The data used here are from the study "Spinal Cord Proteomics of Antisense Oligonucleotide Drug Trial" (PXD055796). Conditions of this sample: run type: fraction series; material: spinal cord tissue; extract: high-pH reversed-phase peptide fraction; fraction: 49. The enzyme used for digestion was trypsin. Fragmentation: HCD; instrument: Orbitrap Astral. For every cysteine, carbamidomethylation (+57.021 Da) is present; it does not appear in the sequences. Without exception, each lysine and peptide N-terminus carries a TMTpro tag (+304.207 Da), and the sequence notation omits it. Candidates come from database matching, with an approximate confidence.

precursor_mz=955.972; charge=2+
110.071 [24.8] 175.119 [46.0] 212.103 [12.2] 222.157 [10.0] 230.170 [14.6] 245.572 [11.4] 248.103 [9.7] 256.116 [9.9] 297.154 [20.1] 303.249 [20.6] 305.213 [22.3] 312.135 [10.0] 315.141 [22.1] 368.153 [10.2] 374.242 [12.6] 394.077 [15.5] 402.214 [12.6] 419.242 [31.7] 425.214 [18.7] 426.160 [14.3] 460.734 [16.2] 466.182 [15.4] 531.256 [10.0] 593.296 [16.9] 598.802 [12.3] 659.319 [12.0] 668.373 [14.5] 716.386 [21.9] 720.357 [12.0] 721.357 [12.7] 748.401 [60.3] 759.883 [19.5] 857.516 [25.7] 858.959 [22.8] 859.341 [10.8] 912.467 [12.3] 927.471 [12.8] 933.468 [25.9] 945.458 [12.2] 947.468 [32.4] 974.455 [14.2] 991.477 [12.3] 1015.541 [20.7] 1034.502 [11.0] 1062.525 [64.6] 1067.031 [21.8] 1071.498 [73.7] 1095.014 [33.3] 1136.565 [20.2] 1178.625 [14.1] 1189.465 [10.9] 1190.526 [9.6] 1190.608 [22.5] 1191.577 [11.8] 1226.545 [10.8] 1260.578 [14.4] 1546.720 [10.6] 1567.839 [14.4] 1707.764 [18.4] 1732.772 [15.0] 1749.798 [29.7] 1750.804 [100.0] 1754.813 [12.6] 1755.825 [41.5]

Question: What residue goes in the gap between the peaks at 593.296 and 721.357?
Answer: Spacing 128.061 -> glutamine (Q), residue mass 128.059.

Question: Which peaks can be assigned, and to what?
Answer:
175.12	y1
419.24	y3
748.40	y6
991.48	y8
1062.53	y9
593.30	b2
721.36	b3
1034.50	b6
402.21	y3-NH3
531.26	y4-NH3
974.46	y8-NH3
947.47	parent-NH3(2+)
305.21	tag ion

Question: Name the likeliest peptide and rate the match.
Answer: CQQQANEVTEIMR [99%]

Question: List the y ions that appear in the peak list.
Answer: y1, y3, y6, y8 and y9.

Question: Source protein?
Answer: Vesicle-associated membrane protein 5 (VAMP5, O95183), residues 9 to 21.

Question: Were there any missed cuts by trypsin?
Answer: Zero.

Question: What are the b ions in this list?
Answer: b2, b3 and b6.